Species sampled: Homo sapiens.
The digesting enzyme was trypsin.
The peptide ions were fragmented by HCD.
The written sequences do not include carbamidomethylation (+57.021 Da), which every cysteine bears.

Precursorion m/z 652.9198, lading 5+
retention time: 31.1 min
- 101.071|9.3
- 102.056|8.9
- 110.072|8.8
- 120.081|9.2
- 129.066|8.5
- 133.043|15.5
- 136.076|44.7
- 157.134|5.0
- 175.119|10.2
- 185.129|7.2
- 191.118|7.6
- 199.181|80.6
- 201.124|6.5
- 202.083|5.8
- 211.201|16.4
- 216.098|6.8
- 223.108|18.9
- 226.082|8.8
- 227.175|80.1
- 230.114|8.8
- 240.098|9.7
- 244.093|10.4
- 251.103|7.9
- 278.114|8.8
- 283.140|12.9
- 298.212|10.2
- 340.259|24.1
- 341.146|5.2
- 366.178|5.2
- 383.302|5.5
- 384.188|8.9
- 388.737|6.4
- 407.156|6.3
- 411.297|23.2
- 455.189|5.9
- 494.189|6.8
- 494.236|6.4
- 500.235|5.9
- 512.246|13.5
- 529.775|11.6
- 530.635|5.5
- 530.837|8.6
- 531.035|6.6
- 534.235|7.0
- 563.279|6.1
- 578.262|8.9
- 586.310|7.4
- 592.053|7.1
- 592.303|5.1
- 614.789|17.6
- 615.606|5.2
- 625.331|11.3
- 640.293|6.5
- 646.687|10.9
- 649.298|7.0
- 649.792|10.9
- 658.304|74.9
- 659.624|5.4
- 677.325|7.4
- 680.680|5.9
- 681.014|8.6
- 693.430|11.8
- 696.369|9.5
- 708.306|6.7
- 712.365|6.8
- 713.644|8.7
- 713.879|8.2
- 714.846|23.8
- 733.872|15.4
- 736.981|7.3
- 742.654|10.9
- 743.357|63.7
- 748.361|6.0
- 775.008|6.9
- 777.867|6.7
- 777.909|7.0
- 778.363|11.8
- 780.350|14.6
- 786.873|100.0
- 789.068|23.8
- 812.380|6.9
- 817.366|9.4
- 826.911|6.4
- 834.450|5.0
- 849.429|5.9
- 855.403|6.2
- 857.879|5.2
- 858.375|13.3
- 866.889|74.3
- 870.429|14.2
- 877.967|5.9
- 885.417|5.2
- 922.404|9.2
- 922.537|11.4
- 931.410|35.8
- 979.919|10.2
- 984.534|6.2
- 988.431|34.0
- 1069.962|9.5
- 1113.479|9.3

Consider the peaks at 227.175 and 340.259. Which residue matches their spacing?
Observed 113.084, residue mass 113.084, matched to leucine or isoleucine (L/I).

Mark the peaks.
175.119 = y(1) +R; 563.279 = y(4) +HNH; 677.325 = y(5) +N; 748.361 = y(6) +A; 885.417 = y(7) +H; 500.235 = y(8) 2+ +N; 614.789 = y(10) 2+ +TQ; 658.304 = y(11) 2+ +S; 714.846 = y(12) 2+ +L; 743.357 = y(13) 2+ +G; 786.873 = y(14) 2+ +S; 866.889 = y(15) 2+ +C; 578.262 = y(15) 3+; 931.410 = y(16) 2+ +E; 988.431 = y(17) 2+ +N; 1069.962 = y(18) 2+ +Y; 713.644 = y(18) 3+; 1113.479 = y(19) 2+ +S; 742.654 = y(19) 3+; 780.350 = y(20) 3+ +L; 227.175 = b(2) +LL; 340.259 = b(3) +L; 411.297 = b(4) +A; 693.430 = b(7) +PAN; 922.537 = b(9) +TQ; 649.298 = y(11)-H2O 2+; 649.792 = y(11)-NH3 2+; 777.867 = y(14)-H2O 2+; 778.363 = y(14)-NH3 2+; 857.879 = y(15)-H2O 2+; 858.375 = y(15)-NH3 2+; 922.404 = y(16)-H2O 2+; 979.919 = y(17)-NH3 2+; 199.181 = a(2); 383.302 = a(4); 157.134 = int. LA-CO; 185.129 = int. LA; 201.124 = int. LS; 216.098 = int. NT; 223.108 = int. SY-CO; 226.082 = int. NE-H2O; 230.114 = int. TQ; 244.093 = int. NE; 251.103 = int. SY; 278.114 = int. YN; 283.140 = int. PAN; 298.212 = int. LLA; 384.188 = int. PANT; 407.156 = int. YNE; 494.189 = int. SYNE; 512.246 = int. PANTQ; 625.331 = int. PANTQL; 101.071 = immonium Q; 102.056 = immonium E; 110.072 = immonium H; 133.043 = immonium C(cam); 136.076 = immonium Y

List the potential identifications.
LLLAPANTQLSYNECSGLSTQNHANHNHR - 99%

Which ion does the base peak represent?
What appears at m/z 786.873 is y(14) 2+, namely the last 14 residues (SGLSTQNHANHNHR), charge 2+.

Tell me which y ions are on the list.
y1, y4, y5, y6, y7, y8, y10, y11, y12, y13, y14, y15, y16, y17, y18, y19 and y20.